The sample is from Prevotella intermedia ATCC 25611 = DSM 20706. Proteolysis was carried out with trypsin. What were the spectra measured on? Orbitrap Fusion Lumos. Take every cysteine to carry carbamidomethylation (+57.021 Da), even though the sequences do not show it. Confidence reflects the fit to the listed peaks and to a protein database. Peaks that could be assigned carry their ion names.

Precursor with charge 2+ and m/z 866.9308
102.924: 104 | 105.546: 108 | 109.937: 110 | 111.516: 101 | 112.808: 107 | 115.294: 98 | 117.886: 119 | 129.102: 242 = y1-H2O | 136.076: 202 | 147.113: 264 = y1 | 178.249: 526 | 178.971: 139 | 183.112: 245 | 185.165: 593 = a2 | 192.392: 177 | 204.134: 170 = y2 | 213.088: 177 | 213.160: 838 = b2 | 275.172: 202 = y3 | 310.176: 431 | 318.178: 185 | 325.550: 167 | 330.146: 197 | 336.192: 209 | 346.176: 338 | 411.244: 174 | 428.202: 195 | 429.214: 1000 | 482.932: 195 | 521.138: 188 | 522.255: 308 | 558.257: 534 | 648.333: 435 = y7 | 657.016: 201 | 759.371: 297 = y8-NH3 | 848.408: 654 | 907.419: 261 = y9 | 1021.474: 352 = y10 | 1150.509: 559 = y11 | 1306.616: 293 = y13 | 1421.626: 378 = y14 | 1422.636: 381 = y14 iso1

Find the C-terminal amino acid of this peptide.
Lysine, symbol K.

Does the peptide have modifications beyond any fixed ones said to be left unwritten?
No modifications to list.

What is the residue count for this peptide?
17 residues.

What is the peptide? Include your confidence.
VLVDGVENMQGSTQAGK (near certain, 99%)

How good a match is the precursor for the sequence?
Calculated m/z 866.9304 implies an error of +0.5 ppm.

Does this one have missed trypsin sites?
None.